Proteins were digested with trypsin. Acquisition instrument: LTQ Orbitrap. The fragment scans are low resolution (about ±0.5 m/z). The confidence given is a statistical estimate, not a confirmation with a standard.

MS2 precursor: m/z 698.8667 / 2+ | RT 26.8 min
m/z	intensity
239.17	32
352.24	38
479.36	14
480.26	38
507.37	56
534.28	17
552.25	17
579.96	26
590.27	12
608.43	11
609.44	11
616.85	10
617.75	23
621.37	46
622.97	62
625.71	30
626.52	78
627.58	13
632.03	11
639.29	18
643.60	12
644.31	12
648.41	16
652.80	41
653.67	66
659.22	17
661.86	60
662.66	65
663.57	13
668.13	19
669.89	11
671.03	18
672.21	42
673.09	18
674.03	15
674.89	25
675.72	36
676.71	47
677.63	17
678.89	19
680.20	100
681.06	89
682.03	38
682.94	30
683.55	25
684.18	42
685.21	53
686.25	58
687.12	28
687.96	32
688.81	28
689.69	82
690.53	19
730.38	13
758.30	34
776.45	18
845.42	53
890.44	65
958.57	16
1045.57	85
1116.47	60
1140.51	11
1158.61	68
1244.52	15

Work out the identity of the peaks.
y4 507.37, y5 621.37, y6 758.30, y7 845.42, y8 958.57, y9 1045.57, y10 1158.61, y10^2 579.96, y11^2 648.41, b2 239.17, b3 352.24, b5 552.25, b6 639.29, b7 776.45, b8 890.44, b10 1116.47, b11 1244.52, b11^2 622.97, b5-H2O 534.28, precursor-H2O^2 689.69

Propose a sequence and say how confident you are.
THLSLSHNPEQK[Label:13C(6)] [0.99]

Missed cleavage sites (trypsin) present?
None present.